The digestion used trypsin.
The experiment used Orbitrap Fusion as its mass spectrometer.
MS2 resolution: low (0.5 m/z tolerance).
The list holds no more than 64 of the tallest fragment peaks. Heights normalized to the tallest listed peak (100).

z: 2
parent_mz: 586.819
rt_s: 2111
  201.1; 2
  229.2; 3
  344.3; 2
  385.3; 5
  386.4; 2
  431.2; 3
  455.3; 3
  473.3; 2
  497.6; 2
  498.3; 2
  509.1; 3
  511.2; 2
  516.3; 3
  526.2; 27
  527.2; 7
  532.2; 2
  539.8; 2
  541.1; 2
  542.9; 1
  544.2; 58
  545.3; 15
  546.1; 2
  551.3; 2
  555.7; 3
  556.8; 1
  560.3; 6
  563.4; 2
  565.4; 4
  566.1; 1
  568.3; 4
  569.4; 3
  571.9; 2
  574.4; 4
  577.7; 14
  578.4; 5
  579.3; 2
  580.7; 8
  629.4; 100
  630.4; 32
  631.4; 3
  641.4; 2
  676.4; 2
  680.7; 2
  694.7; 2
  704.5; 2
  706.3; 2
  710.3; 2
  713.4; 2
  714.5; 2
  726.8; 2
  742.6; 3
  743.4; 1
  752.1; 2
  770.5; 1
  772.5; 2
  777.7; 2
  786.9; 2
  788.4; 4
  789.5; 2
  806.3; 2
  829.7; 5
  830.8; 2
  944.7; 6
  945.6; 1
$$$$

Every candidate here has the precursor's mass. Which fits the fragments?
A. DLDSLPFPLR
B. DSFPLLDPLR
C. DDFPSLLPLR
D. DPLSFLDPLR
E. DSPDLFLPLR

Answer: A, DLDSLPFPLR.

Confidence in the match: high, 99%
Peak identities: 385.3 (y3 +PLR), 629.4 (y5 +PF), 742.6 (y6 +L), 944.7 (y8 +DS), 229.2 (b2 +DL), 431.2 (b4 +DS), 544.2 (b5 +L), 788.4 (b7 +PF), 526.2 (b5-H2O), 201.1 (a2), 516.3 (a5), 577.7 (p-H2O²⁺), 527.2 (b5-H2O isotope), 545.3 (b5 isotope), 630.4 (y5 isotope), 743.4 (y6 isotope), 789.5 (b7 isotope), 945.6 (y8 isotope)